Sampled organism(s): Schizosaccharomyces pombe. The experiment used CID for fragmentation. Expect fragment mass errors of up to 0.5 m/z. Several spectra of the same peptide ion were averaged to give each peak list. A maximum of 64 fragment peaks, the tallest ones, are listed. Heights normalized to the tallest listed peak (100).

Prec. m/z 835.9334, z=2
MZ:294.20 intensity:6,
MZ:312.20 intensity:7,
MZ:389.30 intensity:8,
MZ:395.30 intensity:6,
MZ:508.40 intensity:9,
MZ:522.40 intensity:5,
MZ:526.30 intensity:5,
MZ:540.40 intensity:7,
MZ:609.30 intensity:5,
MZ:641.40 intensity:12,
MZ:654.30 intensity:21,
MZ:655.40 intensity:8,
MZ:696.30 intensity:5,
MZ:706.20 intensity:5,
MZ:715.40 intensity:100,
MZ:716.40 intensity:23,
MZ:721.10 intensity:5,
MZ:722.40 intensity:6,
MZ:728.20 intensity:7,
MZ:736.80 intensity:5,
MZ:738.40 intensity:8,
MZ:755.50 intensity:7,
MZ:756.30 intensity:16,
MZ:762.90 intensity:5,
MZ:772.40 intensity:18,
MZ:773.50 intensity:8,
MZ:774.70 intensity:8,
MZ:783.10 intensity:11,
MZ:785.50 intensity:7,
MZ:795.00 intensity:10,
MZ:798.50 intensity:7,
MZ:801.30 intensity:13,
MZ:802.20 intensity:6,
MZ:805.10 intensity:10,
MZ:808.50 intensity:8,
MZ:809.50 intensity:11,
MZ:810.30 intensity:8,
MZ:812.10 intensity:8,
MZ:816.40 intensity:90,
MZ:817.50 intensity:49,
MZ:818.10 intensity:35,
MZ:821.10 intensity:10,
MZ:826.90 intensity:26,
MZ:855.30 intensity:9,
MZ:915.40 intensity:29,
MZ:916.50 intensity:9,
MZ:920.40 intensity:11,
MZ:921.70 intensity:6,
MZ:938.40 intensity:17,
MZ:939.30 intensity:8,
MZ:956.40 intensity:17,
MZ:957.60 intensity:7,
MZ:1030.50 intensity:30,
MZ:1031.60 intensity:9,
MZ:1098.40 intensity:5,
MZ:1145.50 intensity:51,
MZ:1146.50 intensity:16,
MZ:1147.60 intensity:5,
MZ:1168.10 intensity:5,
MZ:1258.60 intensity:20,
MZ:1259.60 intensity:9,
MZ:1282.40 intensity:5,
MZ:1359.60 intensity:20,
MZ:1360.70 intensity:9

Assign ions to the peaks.
294.20 (b(3)-H2O+); 312.20 (b(3)+); 389.30 (y(3)+); 395.30 (b(4)-H2O+); 508.40 (b(5)-H2O+); 526.30 (b(5)+); 641.40 (b(6)+); 715.40 (y(6)+); 716.40 (y(6)+ isotope); 736.80 (y(13)++); 738.40 (b(7)-H2O+); 756.30 (b(7)+); 785.50 (y(14)++); 798.50 (y(7)-H2O+); 816.40 (y(7)+); 817.50 (y(7)+ isotope); 826.90 (p-H2O++); 855.30 (b(8)+); 915.40 (y(8)+); 916.50 (y(8)+ isotope); 938.40 (b(9)-H2O+); 939.30 (b(9)-H2O+ isotope); 956.40 (b(9)+); 957.60 (b(9)+ isotope); 1030.50 (y(9)+); 1031.60 (y(9)+ isotope); 1145.50 (y(10)+); 1146.50 (y(10)+ isotope); 1258.60 (y(11)+); 1259.60 (y(11)+ isotope); 1359.60 (y(12)+); 1360.70 (y(12)+ isotope)

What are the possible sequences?
TPLTLDDVTPNDTLR
Confidence in the match: 99%
Close rivals: none in contention